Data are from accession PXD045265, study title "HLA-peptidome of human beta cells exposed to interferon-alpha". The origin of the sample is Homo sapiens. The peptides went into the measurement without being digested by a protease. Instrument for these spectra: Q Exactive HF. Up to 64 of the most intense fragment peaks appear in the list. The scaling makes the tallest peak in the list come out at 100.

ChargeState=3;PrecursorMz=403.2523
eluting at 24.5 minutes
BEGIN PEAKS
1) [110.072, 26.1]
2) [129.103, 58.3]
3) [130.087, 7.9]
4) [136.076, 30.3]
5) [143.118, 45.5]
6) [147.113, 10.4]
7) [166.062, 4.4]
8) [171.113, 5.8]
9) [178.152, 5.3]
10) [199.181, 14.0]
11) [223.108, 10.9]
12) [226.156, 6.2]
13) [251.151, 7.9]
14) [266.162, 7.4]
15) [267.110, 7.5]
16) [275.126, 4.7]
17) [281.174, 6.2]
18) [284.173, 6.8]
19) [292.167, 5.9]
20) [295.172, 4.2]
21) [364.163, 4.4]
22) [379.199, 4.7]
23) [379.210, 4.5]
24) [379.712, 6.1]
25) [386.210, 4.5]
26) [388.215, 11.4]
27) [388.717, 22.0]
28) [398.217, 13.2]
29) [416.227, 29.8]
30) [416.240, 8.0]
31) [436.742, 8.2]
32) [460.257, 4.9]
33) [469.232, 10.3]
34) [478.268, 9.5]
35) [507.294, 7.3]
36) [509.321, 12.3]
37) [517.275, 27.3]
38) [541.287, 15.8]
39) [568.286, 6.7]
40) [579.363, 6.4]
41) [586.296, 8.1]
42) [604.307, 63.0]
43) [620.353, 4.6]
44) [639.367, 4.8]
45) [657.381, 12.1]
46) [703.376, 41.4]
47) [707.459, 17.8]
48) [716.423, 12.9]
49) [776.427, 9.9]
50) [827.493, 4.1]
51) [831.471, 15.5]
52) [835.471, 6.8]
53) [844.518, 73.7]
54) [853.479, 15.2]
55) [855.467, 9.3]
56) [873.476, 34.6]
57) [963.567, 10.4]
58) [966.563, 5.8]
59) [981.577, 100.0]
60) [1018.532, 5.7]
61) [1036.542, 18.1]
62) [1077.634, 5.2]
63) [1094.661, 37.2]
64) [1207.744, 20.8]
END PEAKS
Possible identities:
1) LLHHKRIYK [99%]
Modifications: none | Calculated monoisotopic mass: 1206.7349 Da | Precursor error: +0.1 ppm | Share of listed intensity explained: 41% | Cleavages seen: 6 of 8 | Protein match: Methylsterol monooxygenase 1 (MSMO1, Q15800) | Precursor neutral mass: 1206.735 Da | Order taken from the database: R6-Y8
Fragment matches:
y1: 147.113
y4: 579.363
y5: 707.459
y6: 844.518
y7: 981.577
y8: 1094.661
b4^2: 251.151
y1-H2O: 129.103
y1-NH3: 130.087
y2-H2O: 292.167
y6-NH3: 827.493
y8-NH3: 1077.634
a2: 199.181
parent: 1207.744
immonium H: 110.072
immonium Y: 136.076
Looks chimeric with: KSYKVSTSGPR, charge 3, m/z 403.89; its peaks: b3 379.199, y4 416.227, b4 507.294, y5 517.275, y6 604.307, y7 703.376, y8 831.471